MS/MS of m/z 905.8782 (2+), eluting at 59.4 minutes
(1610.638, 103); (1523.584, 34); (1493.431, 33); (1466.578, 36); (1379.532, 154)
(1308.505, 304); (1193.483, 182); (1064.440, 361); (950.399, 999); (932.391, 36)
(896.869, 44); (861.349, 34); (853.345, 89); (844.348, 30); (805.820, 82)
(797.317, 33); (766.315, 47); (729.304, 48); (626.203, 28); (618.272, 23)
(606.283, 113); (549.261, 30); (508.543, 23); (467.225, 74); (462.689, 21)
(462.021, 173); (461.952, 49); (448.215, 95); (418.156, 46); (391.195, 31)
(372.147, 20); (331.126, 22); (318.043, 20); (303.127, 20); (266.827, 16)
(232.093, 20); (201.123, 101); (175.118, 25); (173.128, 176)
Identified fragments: 175.118 y1; 391.195 y3; 448.215 y4; 549.261 y5; 606.283 y6; 766.315 y7; 853.345 y8; 950.399 y9; 1064.440 y10; 1193.483 y11; 1308.505 y12; 1379.532 y13; 1466.578 y14; 1523.584 y15; 1610.638 y16; 805.820 y16^2+; 201.123 b2; 618.272 b7; 861.349 b9; 932.391 y9-18; 729.304 b8-18; 173.128 a2; 896.869 p-18^2+; 232.093 internal SGS; 303.127 internal SGSA; 331.126 internal GSAD
Best hit: SLSGSADENPSC[Carbamidomethyl]GTGSER
ID confidence: almost certain, 99%
Chemical formula: C68H111N23O33S | Monoisotopic mass: 1809.7435 Da | Precursor mass error: -0.9 ppm | Share of listed intensity explained: 85% | Bonds covered: 15 of 17 | Source protein: EZH inhibitory protein (EZHIP, Q86X51) | Location: 361-378 | Taxon: Homo sapiens

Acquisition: organism=Homo sapiens. The proteins were cleaved with trypsin. Fragmentation mode: HCD.